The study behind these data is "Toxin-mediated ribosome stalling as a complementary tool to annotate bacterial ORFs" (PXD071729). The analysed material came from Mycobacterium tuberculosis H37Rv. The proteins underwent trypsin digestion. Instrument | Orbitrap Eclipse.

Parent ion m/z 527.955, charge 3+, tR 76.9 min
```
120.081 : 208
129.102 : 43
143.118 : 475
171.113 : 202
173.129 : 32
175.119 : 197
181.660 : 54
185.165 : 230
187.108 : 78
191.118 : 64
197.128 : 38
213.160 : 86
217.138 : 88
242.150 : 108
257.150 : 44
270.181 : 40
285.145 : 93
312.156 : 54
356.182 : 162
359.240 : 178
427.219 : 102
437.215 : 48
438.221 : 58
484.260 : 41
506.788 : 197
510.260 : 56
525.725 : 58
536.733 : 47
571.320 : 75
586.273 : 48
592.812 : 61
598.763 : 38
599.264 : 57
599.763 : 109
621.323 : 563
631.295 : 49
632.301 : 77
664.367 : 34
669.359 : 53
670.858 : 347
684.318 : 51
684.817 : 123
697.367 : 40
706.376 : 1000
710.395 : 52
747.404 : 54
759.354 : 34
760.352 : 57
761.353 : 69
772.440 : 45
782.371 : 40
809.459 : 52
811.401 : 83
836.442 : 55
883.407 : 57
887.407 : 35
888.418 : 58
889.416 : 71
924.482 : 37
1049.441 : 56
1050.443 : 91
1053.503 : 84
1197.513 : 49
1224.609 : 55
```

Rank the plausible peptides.
AVAVGGDWVRPDLAR (0.99)

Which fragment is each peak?
706.376 y13(2+), 621.323 y11(2+), 143.118 a2, 670.858 y12(2+), 171.113 b2, 175.119 y1, 506.788 y8(2+), 359.240 y3, 242.150 b3, 571.320 y5, 592.812 y10(2+), 1224.609 y11-NH3, 747.404 y14-NH3(2+), 809.459 y7-NH3, 710.395 y6-NH3, 270.181 int VAV, 697.367 y13-H2O(2+)